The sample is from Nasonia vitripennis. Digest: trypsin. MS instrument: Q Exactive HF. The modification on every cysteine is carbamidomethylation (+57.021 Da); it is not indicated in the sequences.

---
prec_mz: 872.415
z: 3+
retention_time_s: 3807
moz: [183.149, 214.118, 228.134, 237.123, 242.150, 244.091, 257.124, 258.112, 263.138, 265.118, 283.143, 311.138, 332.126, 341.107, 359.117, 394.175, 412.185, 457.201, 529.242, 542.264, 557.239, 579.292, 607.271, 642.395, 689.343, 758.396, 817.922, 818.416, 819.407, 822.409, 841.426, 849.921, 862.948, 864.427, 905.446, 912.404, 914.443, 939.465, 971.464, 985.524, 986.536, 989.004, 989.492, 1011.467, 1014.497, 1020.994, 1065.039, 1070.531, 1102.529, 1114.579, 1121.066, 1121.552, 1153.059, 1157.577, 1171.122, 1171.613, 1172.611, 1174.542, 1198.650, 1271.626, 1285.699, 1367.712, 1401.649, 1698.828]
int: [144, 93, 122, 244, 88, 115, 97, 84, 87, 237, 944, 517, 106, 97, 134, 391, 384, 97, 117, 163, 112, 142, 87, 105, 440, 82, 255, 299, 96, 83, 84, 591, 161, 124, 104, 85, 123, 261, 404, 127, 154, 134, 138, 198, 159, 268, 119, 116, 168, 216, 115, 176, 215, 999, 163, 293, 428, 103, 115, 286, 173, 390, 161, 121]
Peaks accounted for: 689.343: y5, 1157.577: y9, 579.292: y9 2+, 1367.712: y11 +PI, 1698.828: y14 +PSM(+15.99), 849.921: y14 2+, 914.443: y15 2+ +E, 971.464: y16 2+ +N, 1020.994: y17 2+ +V, 1102.529: y18 2+ +Y, 1153.059: y19 2+ +T, 311.138: b2 +YF, 412.185: b3 +T, 817.922: y14-CH4SO 2+, 939.465: y16-CH4SO 2+, 989.004: y17-CH4SO 2+, 1070.531: y18-CH4SO 2+, 394.175: b3-H2O, 557.239: b4-H2O, 283.143: a2, 214.118: internal-VN, 237.123: internal-TY-CO, 244.091: internal-NE, 263.138: internal-YV, 265.118: internal-TY, 332.126: internal-PSM(+15.99), 542.264: internal-PSM(+15.99)PI
Likeliest peptide: YFTYVNEPSM(+15.99)PIPNKEPCWVK
Probability correct: 90%
PTMs: oxidation on M10
Elemental formula: C121H175N27O34S2
Monoisotopic mass: 2614.2236 Da
Share of listed intensity explained: 60%
Source protein: Acetyl-CoA hydrolase (A0A7M7QU47)
Protein positions: 29-49
Observed mass: 2614.223 Da
Peptide ends: one end was not made by the enzyme
Order taken from the database: Y1-F2, P8-M10, P11-I12, P13-E16, P17-K21